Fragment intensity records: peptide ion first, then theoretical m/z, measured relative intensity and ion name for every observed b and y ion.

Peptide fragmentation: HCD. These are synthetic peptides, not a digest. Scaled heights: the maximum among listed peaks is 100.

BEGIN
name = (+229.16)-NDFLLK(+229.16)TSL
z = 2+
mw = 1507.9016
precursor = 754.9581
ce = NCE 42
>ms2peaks
344.21; 24 (b1)
459.24; 100 (b2)
595.37; 11 (b6^2)
606.31; 53 (b3)
645.89; 3 (b7^2)
677.44; 23 (y4)
689.41; 2 (b8^2)
719.39; 50 (b4)
790.52; 14 (y5)
832.48; 21 (b5)
903.61; 5 (y6)
1050.68; 5 (y7)
1165.70; 2 (y8)
END

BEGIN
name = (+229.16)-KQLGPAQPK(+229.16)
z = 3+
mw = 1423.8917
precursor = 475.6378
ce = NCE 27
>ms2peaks
237.17; 12 (y2^2)
243.67; 2 (b2^2)
300.21; 2 (b3^2)
328.72; 5 (b4^2)
376.28; 12 (y1)
385.24; 16 (y5^2)
412.76; 8 (b6^2)
470.29; 4 (y7^2)
473.33; 100 (y2)
476.79; 13 (b7^2)
486.32; 25 (b2)
599.41; 14 (b3)
601.39; 11 (y3)
656.43; 35 (b4)
672.42; 6 (y4)
769.48; 8 (y5)
824.52; 6 (b6)
826.50; 4 (y6)
952.58; 3 (b7)
END

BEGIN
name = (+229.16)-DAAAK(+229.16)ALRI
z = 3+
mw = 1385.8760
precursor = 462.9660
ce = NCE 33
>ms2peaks
132.10; 9 (y1)
288.20; 4 (y2)
345.20; 34 (b1)
401.29; 2 (y3)
415.29; 2 (y5^2)
416.23; 12 (b2)
450.81; 6 (y6^2)
458.29; 99 (b5^2)
472.32; 3 (y4)
486.33; 10 (y7^2)
487.27; 14 (b3)
493.81; 100 (b6^2)
521.85; 59 (y8^2)
550.35; 58 (b7^2)
END